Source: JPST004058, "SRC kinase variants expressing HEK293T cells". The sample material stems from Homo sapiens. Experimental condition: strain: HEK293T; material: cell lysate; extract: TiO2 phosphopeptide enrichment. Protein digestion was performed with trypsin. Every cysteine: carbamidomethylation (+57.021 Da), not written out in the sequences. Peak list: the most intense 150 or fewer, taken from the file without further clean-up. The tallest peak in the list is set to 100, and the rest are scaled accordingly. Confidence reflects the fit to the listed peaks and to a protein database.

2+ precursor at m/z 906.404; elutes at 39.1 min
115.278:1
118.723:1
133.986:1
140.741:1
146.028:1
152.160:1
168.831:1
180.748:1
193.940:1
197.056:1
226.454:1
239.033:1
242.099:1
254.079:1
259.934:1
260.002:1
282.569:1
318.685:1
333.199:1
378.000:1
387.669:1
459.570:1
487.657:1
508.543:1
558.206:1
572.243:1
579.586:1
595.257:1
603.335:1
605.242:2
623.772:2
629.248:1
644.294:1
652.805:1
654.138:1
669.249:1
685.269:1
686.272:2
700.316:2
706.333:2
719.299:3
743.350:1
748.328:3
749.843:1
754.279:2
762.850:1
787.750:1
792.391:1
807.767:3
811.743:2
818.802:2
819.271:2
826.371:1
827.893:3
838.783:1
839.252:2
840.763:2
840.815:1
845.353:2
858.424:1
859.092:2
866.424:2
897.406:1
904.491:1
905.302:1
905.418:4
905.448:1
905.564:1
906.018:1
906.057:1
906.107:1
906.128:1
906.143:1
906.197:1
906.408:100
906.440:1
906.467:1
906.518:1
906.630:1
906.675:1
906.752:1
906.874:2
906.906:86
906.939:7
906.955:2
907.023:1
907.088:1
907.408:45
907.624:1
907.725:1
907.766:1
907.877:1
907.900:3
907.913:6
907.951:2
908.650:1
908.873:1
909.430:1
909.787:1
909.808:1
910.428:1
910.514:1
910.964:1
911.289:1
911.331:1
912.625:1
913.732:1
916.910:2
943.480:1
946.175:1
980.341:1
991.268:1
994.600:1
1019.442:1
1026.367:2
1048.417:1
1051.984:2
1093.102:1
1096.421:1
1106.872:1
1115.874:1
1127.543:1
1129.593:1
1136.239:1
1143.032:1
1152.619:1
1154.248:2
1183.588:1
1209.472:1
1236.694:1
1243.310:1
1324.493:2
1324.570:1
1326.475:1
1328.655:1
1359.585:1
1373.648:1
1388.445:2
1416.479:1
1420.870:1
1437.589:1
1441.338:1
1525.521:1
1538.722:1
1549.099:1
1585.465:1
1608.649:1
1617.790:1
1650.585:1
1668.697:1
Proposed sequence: AY[Phospho]VRDPY[Phospho]ALDLIDK [probable]
Chemical formula: C76H120N18O29P2 | Theoretical neutral mass: 1810.7944 Da | Bond coverage: 4 of 13 | Protein's organism: Homo sapiens | Residues whose order the peaks leave open: A1-D5, P6-L9, I12-K14
Peak identities: 603.335 y5, 1127.543 y9, 685.269 b5, 1209.472 b9, 605.242 b9²⁺, 1324.493 b10, 1437.589 b11, 719.299 b11²⁺, 897.406 precursor-H2O²⁺, 906.408 precursor²⁺